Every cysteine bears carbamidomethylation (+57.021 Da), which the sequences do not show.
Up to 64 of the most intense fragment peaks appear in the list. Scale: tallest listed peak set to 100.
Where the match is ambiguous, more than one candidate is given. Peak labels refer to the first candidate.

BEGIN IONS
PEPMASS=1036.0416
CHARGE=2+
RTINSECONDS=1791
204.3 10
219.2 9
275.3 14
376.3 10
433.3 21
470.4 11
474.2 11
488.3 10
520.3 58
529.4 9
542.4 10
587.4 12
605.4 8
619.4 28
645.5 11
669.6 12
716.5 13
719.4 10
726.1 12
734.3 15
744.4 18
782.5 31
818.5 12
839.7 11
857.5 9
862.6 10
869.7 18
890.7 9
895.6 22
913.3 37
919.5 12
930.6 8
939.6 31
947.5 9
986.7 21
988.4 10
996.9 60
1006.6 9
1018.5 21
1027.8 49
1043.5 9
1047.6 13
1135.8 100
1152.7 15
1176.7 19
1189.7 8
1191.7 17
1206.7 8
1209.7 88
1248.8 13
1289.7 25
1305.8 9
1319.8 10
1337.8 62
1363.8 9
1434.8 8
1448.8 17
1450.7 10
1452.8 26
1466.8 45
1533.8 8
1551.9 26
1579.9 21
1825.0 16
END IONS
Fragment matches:
204.3	y2
219.2	a2
275.3	y3
376.3	y4
433.3	y5
474.2	b5-H2O
520.3	y6
587.4	b6-H2O
605.4	b6
619.4	y7
645.5	b12^2
669.6	y13^2
716.5	b7-H2O
734.3	y14^2 or b7
782.5	y8
862.6	b8
869.7	y17^2
895.6	y9
913.3	y18^2
919.5	b9
986.7	y19^2
1006.6	y10-H2O
1047.6	b10
1152.7	y11
1176.7	b11
1191.7	y12-H2O
1209.7	y12
1289.7	b12
1319.8	y13-H2O
1337.8	y13
1434.8	b13-H2O
1448.8	y14-H2O
1452.8	b13
1466.8	y14
1533.8	b14-H2O
1551.9	b14
1579.9	y15
1825.0	y18
Plausible peptides:
- VFSGTLEKGQELYVSGTAGK, 0.99
Elemental formula: C92H147N23O31
Theoretical neutral mass: 2070.0633 Da
Precursor error: +2.6 ppm
Bond coverage: 17 of 19
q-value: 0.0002
Measured neutral mass: 2070.069 Da
Order taken from the database: G4-T5, G19-K20

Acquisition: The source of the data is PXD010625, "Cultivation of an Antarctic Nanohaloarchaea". Sample conditions: run type: fraction series; organism: Candidatus Nanohaloarchaeum antarcticus with Halorubrum lacusprofundi (enrichment co-culture); material: cells (whole cell protein extract); extract: SDS-PAGE gel slice, in-gel trypsin digest; fraction: gel slice 52-95 kDa. The peptides come from proteins digested with trypsin. Run on Orbitrap Fusion Lumos. Fragment masses are of low resolution, good to about 0.5 m/z.